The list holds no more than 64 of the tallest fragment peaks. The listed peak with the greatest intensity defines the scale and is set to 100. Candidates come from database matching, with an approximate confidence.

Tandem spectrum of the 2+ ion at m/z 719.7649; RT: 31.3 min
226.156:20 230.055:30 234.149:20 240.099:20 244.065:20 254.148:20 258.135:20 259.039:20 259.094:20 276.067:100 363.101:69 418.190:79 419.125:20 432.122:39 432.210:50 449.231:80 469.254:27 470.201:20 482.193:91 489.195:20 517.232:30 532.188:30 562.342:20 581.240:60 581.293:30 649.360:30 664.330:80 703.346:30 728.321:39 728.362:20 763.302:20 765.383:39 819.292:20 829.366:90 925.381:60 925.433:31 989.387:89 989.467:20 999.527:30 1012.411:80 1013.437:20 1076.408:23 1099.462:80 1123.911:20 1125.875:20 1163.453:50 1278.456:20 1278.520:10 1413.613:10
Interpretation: C[+57.0215]DSSC[+57.0215]TFVC[+57.0215]M[+15.9949]R
Confidence: 99%
Mods: carbamidomethylation on C1, carbamidomethylation on C5, carbamidomethylation on C9 and oxidation on M10
Molecular formula: C54H87N17O21S4
Monoisotopic mass: 1437.5145 Da
Matched intensity: 34%
Backbone bonds with an ion: 6 of 10
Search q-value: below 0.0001
Residues the ladder does not order: C1-D2, F7-V8, C9-R11
Peak labels:
226.156 20 unknown
230.055 30 unknown
234.149 20 unknown
240.099 20 unknown
244.065 20 unknown
254.148 20 unknown
258.135 20 unknown
259.039 20 unknown
259.094 20 unknown
276.067 100 b2+
363.101 69 b3+
418.190 79 unknown
419.125 20 unknown
432.122 39 b4-H2O+
432.210 50 unknown
449.231 80 unknown
469.254 27 unknown
470.201 20 unknown
482.193 91 y3+
489.195 20 unknown
517.232 30 unknown
532.188 30 unknown
562.342 20 unknown
581.240 60 unknown
581.293 30 unknown
649.360 30 unknown
664.330 80 unknown
703.346 30 unknown
728.321 39 y5+
728.362 20 unknown
763.302 20 unknown
765.383 39 unknown
819.292 20 unknown
829.366 90 y6+
925.381 60 unknown
925.433 31 unknown
989.387 89 y7+
989.467 20 unknown
999.527 30 unknown
1012.411 80 unknown
1013.437 20 unknown
1076.408 23 unknown
1099.462 80 y9-CH4SO+
1123.911 20 unknown
1125.875 20 unknown
1163.453 50 y9+
1278.456 20 unknown
1278.520 10 unknown
1413.613 10 unknown

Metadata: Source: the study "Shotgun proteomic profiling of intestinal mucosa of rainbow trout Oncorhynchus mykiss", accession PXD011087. The sample is from Oncorhynchus mykiss. Experimental condition: material: posterior intestinal mucosa; treatment: mock exposure (sterile tryptic soya broth); time: 3 days post exposure; extract: FASP tryptic digest. enzyme=trypsin. Spectra were acquired on TripleTOF 5600.